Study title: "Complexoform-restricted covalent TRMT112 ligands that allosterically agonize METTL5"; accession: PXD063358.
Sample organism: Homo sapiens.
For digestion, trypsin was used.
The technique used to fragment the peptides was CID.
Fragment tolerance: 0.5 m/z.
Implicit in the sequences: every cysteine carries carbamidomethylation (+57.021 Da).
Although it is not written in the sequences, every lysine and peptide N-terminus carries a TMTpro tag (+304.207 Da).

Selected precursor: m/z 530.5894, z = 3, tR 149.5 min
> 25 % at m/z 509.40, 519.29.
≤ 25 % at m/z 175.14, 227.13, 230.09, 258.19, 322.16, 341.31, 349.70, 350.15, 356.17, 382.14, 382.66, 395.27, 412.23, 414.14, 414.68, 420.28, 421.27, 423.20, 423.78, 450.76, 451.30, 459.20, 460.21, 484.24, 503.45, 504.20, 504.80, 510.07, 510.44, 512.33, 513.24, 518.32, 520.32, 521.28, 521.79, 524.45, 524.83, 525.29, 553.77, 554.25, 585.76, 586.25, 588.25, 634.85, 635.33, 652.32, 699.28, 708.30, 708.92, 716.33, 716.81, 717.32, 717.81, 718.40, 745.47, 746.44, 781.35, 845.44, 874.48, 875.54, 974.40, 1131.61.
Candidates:
  DVPEEQEHM[Oxidation]R	99%
Modifications: oxidation on M9; Chemical formula: C59[13C]7H105N17[15N]2O24S; Calculated mass: 1588.7476 Da; Precursor mass error: -0.8 ppm; Share of listed intensity explained: 41%; Backbone bonds with an ion: 9 of 9; Protein: 1-acyl-sn-glycerol-3-phosphate acyltransferase epsilon (AGPAT5, Q9NUQ2); Protein positions: 269-278
Labelled peaks: {"175.14": "y1", "322.16": "y2", "349.70": "y5-H2O++", "420.28": "b1", "421.27": "b1 iso1", "423.20": "y6++", "459.20": "y3", "460.21": "y3 iso1", "519.29": "b2", "520.32": "b2 iso1", "524.45": "prec-H2O+++", "585.76": "y9++", "588.25": "y4", "634.85": "b8++", "708.30": "b9++", "716.33": "y5", "745.47": "b4", "746.44": "b4 iso1", "845.44": "y6", "874.48": "b5", "875.54": "b5 iso1", "974.40": "y7", "1131.61": "b7"}